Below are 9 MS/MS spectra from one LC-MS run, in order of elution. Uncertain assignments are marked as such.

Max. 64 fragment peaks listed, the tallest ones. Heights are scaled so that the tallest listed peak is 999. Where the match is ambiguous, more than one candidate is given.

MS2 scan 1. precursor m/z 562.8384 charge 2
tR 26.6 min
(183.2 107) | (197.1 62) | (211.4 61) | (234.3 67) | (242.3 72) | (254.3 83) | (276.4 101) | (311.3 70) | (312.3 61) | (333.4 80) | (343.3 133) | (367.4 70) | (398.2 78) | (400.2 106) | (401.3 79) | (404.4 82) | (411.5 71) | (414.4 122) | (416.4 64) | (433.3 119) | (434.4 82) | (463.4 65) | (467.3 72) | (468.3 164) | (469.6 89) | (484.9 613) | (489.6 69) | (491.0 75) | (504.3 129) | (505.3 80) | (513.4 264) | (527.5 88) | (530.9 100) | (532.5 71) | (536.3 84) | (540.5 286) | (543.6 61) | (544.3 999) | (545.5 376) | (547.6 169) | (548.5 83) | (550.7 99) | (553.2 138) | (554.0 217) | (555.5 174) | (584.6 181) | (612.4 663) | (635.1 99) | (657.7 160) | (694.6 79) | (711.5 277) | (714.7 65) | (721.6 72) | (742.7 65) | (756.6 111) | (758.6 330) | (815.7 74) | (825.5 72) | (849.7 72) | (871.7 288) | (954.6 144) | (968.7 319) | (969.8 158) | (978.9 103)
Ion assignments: y9 2+ at 484.9 | y7 at 758.6 | y9 at 968.7 | y8 at 871.7 | prec-H2O 2+ at 554.0 | b4 at 468.3 | y9 isotope at 969.8 | y2 at 276.4 | b2 at 254.3 | y3 at 404.4 | b7 at 721.6 | b8 at 849.7 | b3 at 367.4
Peptide: [Carbamidomethyl]-VPLTGPVKEK 0.70; alternatively none of these 0.30
Observed mass: 1123.662 Da

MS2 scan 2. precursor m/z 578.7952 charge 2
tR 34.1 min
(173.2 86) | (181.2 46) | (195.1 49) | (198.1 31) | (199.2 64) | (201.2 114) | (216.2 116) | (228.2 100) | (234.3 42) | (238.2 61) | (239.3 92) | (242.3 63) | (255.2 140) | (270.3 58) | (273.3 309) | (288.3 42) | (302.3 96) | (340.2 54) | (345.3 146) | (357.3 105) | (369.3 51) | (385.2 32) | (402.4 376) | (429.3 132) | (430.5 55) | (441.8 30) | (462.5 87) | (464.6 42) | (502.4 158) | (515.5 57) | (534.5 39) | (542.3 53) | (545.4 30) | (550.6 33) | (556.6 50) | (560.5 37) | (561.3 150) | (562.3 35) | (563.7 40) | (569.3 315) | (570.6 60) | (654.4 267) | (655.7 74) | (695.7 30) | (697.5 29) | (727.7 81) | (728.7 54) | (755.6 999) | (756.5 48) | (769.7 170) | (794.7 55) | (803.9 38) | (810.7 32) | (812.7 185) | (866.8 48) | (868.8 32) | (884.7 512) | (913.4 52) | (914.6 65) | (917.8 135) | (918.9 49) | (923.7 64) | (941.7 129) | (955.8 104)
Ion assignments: y7 at 755.6 | y8 at 884.7 | b3 at 402.4 | b2 at 273.3 | y5 at 561.3 | b2-H2O at 255.2 | y2-H2O at 216.2 | y4 at 462.5 | b8 at 923.7 | y8-H2O at 866.8 | y7 isotope at 756.5 | y2 at 234.3 | y5 isotope at 562.3 | b3-NH3 at 385.2 | b7 at 810.7
Peptide: [Carbamidomethyl]-SQEPPVDLSK 0.55; alternatively none of these 0.45
Observed mass: 1155.576 Da

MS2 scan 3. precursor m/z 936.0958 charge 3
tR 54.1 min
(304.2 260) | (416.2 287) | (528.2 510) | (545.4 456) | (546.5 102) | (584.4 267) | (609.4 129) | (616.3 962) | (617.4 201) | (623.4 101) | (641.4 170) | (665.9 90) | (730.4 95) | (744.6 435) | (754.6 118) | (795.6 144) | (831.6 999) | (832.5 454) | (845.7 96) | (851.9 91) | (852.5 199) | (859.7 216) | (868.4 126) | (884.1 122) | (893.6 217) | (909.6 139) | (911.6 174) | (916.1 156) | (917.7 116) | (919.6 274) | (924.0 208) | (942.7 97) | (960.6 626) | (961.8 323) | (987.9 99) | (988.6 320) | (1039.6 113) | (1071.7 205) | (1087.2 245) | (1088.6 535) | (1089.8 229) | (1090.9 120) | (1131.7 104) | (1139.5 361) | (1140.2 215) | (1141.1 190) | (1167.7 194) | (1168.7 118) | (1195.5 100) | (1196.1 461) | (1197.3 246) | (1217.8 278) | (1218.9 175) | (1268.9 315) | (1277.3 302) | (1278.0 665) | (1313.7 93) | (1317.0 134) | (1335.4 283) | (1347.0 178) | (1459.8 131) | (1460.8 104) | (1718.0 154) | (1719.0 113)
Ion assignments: y7 at 831.6 | y5 at 616.3 | y20 2+ at 1278.0 | y8 at 960.6 | y9 at 1088.6 | b4 at 528.2 | b19 2+ at 1196.1 | y4 at 545.4 | y7 isotope at 832.5 | y6 at 744.6 | y8 isotope at 961.8 | b15 2+ at 988.6 | y20-H2O 2+ at 1268.9 | y3 at 416.2 | y21 2+ at 1335.4 | y10 at 1217.8 | b17-H2O 2+ at 1087.2 | y9 isotope at 1089.8 | y18 2+ at 1140.2 | b14 2+ at 924.0 | y5 isotope at 617.4 | y10 isotope at 1218.9 | b5 at 641.4 | b12 2+ at 795.6 | b21 2+ at 1317.0 | y10 2+ at 609.4 | b6 or y18-H2O 3+ at 754.6 | b8 at 1039.6 | y4 isotope at 546.5 | b5-H2O at 623.4 | b10-H2O at 1313.7
Peptide: HDC[Carbamidomethyl]DLLREQ[Deamidated]YEEEQESKAELQR 0.35; alternatively HDC[Carbamidomethyl]DLLREQYEEEQESKAELQR as its M+1 isotope 0.25; alternatively HDC[Carbamidomethyl]DLLR[Deamidated]EQYEEEQESKAELQR 0.15; alternatively none of these 0.25
Observed mass: 2805.266 Da

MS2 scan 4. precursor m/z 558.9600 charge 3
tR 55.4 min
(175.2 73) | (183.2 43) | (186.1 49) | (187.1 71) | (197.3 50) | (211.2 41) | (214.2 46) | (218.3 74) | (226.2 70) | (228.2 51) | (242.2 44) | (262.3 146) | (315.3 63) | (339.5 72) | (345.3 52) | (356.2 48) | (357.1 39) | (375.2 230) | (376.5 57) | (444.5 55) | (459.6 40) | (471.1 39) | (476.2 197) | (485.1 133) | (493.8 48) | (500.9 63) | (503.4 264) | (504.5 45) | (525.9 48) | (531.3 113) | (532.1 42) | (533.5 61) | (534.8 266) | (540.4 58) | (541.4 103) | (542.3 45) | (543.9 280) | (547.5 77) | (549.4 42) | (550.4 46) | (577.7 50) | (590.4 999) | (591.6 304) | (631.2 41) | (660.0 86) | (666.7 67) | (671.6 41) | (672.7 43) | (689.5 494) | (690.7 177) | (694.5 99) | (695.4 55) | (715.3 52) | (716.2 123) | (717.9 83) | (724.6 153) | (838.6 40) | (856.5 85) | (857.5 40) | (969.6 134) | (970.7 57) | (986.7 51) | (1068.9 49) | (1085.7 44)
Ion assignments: y5 at 590.4 | y6 at 689.5 | y5 isotope at 591.6 | y4 at 503.4 | y3 at 375.2 | y6 isotope at 690.7 | y2 at 262.3 | b8-H2O 2+ or b8-NH3 2+ at 485.1 | y1 at 175.2 | b1 at 186.1 | y4 isotope at 504.5 | b9 at 1085.7
Peptide: [Carbamidomethyl]-QLDEKDSLVSQLSR 0.30; alternatively QLDEK[Carbamidomethyl]DSLVSQLSR 0.20; alternatively QLDE[Carbamidomethyl]KDSLVSQLSR 0.10; alternatively QLDEKD[Carbamidomethyl]SLVSQLSR 0.05; alternatively none of these 0.35
Observed mass: 1673.858 Da

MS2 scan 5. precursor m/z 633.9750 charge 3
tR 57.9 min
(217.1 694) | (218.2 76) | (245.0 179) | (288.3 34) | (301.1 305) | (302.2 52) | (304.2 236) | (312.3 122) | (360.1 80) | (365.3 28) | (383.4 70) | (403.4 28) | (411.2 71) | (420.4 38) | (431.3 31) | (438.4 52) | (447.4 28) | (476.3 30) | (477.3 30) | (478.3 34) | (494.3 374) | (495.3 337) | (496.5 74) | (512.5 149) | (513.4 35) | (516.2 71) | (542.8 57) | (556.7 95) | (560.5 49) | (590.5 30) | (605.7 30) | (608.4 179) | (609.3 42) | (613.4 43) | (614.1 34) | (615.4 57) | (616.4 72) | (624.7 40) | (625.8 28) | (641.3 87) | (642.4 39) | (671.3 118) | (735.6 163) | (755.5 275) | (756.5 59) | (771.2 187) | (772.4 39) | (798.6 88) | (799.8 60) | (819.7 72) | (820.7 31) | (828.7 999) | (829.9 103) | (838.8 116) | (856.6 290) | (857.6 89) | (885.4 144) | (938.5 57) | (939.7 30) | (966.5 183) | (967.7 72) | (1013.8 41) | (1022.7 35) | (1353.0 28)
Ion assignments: y14 2+ at 828.7 | a2 at 217.1 | y2 at 304.2 | y13 2+ at 771.2 | b2 at 245.0 | y12 2+ at 735.6 | y15 2+ at 885.4 | y11 2+ at 671.3 | y9 2+ at 556.7 | y6 at 798.6 | b3 at 360.1 | y4 at 516.2 | b10-H2O 2+ at 542.8 | y10 2+ at 613.4 | b4 at 431.3
Peptide: MLDAEDIVNTPK[Carbamidomethyl]PDER 0.70; alternatively none of these 0.30
Observed mass: 1898.903 Da

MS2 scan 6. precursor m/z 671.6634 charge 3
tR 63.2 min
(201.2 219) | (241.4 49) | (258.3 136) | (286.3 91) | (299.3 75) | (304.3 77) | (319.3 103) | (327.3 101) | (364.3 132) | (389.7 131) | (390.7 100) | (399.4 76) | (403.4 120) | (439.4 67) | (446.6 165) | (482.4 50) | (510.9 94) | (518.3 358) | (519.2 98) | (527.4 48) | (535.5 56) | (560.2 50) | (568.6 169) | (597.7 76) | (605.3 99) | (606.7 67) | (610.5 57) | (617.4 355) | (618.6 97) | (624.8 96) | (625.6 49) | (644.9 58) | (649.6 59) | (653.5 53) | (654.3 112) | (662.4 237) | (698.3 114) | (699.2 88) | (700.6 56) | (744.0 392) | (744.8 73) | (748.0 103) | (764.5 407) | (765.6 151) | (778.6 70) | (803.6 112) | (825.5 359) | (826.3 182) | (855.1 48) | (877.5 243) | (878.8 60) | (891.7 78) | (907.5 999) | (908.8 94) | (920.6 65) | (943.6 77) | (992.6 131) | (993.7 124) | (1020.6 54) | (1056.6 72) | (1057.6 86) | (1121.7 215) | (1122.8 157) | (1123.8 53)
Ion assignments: y6 at 764.5 | y4 at 518.3 | y5 at 617.4 | y7 at 877.5 | y9 at 1121.7 | b9 2+ at 568.6 | b7 2+ at 446.6 | y9 isotope at 1122.8 | y6 isotope at 765.6 | b6 2+ at 389.7 | y8 at 992.6 | y3 at 403.4 | b11 2+ at 698.3 | y13 2+ at 803.6 | b12 2+ at 748.0 | y4 isotope at 519.2 | y5 isotope at 618.6 | b10 2+ at 624.8 | b8 2+ at 510.9 | y2-H2O at 286.3 | b7 at 891.7 | y2 at 304.3 | b6 at 778.6 | y7 2+ at 439.4 | b5 at 649.6 | b4 at 535.5 | b8 at 1020.6 | b14 2+ at 855.1
Peptide: HRLQNEIEDLM[Oxidation]VDVER as its M+1 isotope 0.70; alternatively HRLQN[Deamidated]EIEDLM[Oxidation]VDVER 0.15; alternatively none of these 0.15
Observed mass: 2011.968 Da (M+1 peak)

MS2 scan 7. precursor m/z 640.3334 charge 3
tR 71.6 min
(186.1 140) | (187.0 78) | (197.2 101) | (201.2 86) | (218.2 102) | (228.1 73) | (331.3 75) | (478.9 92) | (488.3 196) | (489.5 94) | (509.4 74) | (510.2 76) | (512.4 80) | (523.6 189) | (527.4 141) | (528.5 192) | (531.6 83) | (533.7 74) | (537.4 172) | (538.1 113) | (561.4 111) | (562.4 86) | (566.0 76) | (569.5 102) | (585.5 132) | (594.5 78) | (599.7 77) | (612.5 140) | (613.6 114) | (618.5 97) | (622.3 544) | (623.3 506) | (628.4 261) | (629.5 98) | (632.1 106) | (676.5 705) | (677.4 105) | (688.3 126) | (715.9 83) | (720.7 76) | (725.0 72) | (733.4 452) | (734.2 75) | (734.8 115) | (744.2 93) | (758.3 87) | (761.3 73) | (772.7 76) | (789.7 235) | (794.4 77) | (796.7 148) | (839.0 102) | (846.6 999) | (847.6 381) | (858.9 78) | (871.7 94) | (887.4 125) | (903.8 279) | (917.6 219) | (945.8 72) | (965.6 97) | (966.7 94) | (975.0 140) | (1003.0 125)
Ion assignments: no assignments
Peptide: no peptide assigned
Observed mass: 1917.978 Da

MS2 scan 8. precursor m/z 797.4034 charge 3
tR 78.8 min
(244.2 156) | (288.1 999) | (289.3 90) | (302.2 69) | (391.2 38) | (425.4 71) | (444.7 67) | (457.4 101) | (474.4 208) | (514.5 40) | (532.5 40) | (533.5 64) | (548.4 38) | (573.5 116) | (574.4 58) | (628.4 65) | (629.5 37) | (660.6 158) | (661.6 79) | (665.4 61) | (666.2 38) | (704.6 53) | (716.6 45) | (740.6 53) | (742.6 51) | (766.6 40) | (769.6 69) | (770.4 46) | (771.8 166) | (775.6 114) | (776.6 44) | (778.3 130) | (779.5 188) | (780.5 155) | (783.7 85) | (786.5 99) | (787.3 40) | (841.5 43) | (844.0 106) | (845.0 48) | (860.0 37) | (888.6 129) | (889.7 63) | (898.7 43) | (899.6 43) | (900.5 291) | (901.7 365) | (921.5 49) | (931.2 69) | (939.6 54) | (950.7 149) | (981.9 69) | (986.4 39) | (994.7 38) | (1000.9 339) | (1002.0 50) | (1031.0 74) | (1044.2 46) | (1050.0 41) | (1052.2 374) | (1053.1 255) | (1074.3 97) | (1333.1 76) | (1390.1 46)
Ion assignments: y2 at 288.1 | b18 2+ at 1052.2 | y17 2+ at 1000.9 | y15 2+ at 900.5 | b4-H2O or b8 2+ at 474.4 | y5 at 660.6 | b2 at 244.2 | y7 at 888.6 | b5-H2O at 573.5 | y6 at 775.6 | y14 2+ at 844.0 | y13 2+ at 786.5 | y18 2+ at 1074.3 | y5 isotope at 661.6 | y7 isotope at 889.7 | y11 2+ at 665.4 | b5-H2O isotope at 574.4 | b6 at 704.6 | y6 isotope at 776.6 | y4 at 532.5 | y4-H2O at 514.5 | b17 2+ at 994.7 | b3 at 391.2
Peptide: [Carbamyl]-EAFTVIDQNRDGIIDKEDLR 0.85; alternatively none of these 0.15
PTMs: carbamylation on the N-terminus
Share of listed intensity explained: 53%
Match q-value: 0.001
Observed mass: 2389.188 Da

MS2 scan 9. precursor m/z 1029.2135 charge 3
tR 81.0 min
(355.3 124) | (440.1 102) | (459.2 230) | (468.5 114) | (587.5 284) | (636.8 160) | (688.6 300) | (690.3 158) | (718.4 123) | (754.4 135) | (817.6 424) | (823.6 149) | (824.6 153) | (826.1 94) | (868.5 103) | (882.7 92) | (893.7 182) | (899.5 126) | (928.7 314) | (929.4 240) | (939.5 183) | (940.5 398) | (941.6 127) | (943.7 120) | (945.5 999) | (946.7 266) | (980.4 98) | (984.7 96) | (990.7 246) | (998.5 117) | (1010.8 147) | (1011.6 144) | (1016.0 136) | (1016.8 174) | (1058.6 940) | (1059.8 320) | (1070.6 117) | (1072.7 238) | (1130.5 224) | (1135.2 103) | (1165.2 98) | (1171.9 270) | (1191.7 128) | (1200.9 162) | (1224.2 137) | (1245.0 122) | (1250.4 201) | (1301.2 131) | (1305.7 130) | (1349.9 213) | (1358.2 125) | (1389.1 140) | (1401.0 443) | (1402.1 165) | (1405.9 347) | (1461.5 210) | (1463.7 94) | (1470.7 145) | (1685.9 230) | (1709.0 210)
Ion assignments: y8 at 945.5 | y9 at 1058.6 | b12 at 1401.0 | y7 at 817.6 | b24 2+ at 1405.9 | y6 at 688.6 | y5 at 587.5 | y10 at 1171.9 | y8 isotope at 946.7 | b9 or y18 2+ at 1072.7 | y4 at 459.2 | b15 2+ at 893.7 | b12 isotope at 1402.1 | b10 at 1200.9 | b3 at 355.3 | b18 2+ at 1070.6 | b4 at 468.5
Peptide: LLQLKSEEMQTVQQEQILQETQALQK as its M+1 isotope 0.30; alternatively LLQLKSEEMQTVQQEQ[Deamidated]ILQETQALQK 0.20; alternatively LLQLKSEEMQTVQ[Deamidated]QEQILQETQALQK 0.20; alternatively LLQLKSEEMQTVQQ[Deamidated]EQILQETQALQK 0.15; alternatively none of these 0.15
Source protein: Plectin (Plec, Q9QXS1)
Organism: Mus musculus
Observed mass: 3084.619 Da (M+1 peak)

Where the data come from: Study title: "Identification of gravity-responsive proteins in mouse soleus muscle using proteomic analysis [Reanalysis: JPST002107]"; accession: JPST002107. The origin of the sample is Mus musculus. The enzyme used for digestion was trypsin. Instrument and fragmentation method: LTQ Orbitrap Elite, CID. MS2 resolution: low (0.5 m/z tolerance).